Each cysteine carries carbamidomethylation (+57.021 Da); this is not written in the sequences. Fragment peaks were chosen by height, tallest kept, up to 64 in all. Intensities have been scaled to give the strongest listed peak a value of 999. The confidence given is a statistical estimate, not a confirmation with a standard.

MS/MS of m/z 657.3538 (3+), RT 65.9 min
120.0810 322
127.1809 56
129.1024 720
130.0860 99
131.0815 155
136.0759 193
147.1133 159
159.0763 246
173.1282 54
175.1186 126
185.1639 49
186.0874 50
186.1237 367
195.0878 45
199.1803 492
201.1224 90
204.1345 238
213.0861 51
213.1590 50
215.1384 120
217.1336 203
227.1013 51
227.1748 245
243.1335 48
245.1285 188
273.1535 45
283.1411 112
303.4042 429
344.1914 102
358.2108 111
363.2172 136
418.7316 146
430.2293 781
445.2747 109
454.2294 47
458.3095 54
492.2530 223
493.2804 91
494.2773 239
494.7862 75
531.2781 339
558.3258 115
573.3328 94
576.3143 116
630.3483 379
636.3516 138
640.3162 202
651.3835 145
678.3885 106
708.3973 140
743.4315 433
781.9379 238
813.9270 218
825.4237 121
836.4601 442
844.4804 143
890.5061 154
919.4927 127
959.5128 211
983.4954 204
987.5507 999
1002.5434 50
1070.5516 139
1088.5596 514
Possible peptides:
  ASGKPPLGQM[+15.9949]PFLVTPEGK - 50%
  ASGKPPLGQM[+15.9949]PFIVTPEGK - 50%
The I/L forms fit the peaks equally well.
Fragment annotation under the best match:
| m/z | ion |
|---|---|
| 987.5507 | y9 |
| 430.2293 | y4 |
| 129.1024 | y1-H2O |
| 836.4601 | b9 |
| 743.4315 | y7 |
| 630.3483 | y6 |
| 186.1237 | y2-H2O |
| 531.2781 | y5 |
| 120.0810 | F immonium |
| 159.0763 | b2 |
| 494.2773 | y9++ |
| 204.1345 | y2 |
| 492.2530 | b10++ |
| 813.9270 | y15++ |
| 983.4954 | b10 |
| 217.1336 | internal PF-CO |
| 640.3162 | internal PPLGQM[+15.9949] |
| 245.1285 | internal PF |
| 147.1133 | y1 |
| 131.0815 | a2 |
| 890.5061 | y8 |
| 418.7316 | b9++ |
| 651.3835 | b7 |
| 708.3973 | b8 |
| 363.2172 | y7-H2O++ |
| 919.4927 | b10-CH4SO |
| 558.3258 | internal PFLVT |
| 358.2108 | internal PFL |
| 344.1914 | b4 |
| 130.0860 | y1-NH3 |
| 493.2804 | internal PPLGQ |
| 201.1224 | internal VT |
| 173.1282 | internal VT-CO |
| 227.1013 | internal PE |
| 213.1590 | internal LV |
| 186.0874 | internal GQ |
| 185.1639 | internal LV-CO |
| 273.1535 | internal SGK |

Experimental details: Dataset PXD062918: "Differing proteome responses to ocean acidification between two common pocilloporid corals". Origin (species): Stylophora pistillata. Sample details: material: whole body tissue; treatment: seawater pCO2 ~480 ppm (control); time: 62 days; medium: seawater at 28 C; method: Q Exactive HF, label-free. For digestion, trypsin was used. Peptide fragmentation: HCD.